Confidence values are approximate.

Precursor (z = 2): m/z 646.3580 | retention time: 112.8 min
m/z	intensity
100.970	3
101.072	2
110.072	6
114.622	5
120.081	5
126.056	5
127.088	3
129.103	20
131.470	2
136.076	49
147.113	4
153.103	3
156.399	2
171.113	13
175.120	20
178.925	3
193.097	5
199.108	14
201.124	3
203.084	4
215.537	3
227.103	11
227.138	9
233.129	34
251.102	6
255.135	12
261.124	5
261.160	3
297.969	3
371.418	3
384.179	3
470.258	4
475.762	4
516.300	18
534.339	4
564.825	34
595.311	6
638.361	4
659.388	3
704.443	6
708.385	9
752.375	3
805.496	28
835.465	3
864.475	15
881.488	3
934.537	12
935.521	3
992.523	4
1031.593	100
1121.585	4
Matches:
- YPPETGLFLVR	confident, 99%
Modified residues: none | Calculated mass: 1290.6972 Da | Mass error: +3.3 ppm | Share of listed intensity explained: 68% | Species: Homo sapiens | Neutral mass: 1290.701 Da | Order not fixed by the main ion series: G6-L7, F8-V10
Peak assignments:
y(1) +R 175.120
y(4) +FLV 534.339
y(6) +GL 704.443
y(7) +T 805.496
y(8) +E 934.537
y(9) +P 1031.593
y(9)^2 516.300
y(10)^2 +P 564.825
b(2) +YP 261.124
a(2) 233.129
int. GL 171.113
int. PE-CO 199.108
int. PE 227.103
int. LF 261.160
int. PPETGL 595.311
Imm-F 120.081
Imm-Y 136.076

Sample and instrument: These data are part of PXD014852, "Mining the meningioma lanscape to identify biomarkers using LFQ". The sample analysed here came from Homo sapiens. Sample details: material: brain tumor tissue; clinical group: meningioma. Protein cleavage by trypsin. Mass spectrometer Q Exactive, fragmentation HCD.